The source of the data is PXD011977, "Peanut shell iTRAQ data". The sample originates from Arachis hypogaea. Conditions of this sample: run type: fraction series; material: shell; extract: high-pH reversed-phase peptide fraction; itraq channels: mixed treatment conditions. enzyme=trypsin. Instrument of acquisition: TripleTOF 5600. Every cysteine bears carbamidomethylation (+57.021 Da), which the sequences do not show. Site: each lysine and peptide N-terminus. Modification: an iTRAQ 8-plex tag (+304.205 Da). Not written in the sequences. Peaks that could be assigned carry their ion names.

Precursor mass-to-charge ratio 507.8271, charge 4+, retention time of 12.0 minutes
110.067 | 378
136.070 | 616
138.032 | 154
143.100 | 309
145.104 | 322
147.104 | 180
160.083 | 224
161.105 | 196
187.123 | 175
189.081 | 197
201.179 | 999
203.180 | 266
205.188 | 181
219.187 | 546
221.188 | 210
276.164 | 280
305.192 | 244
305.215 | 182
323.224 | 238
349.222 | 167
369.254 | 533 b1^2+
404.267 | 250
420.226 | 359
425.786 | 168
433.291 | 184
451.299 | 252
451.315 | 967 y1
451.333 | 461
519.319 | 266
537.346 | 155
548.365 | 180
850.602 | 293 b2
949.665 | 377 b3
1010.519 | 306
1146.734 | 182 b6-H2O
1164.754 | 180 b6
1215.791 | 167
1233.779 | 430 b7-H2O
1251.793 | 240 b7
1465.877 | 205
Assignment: KIVAGSSVGGLK [high]
Mods: only the fixed ones
Calculated mass: 2027.2871 Da
Error: -3.8 ppm
Matched intensity: 26%
Cleavages seen: 6 of 11
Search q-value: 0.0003
Protein match: mannitol dehydrogenase (Ahy_Scaffold1g107482, A0A444WW01)
Location: 296-307
Precursor neutral mass: 2027.279 Da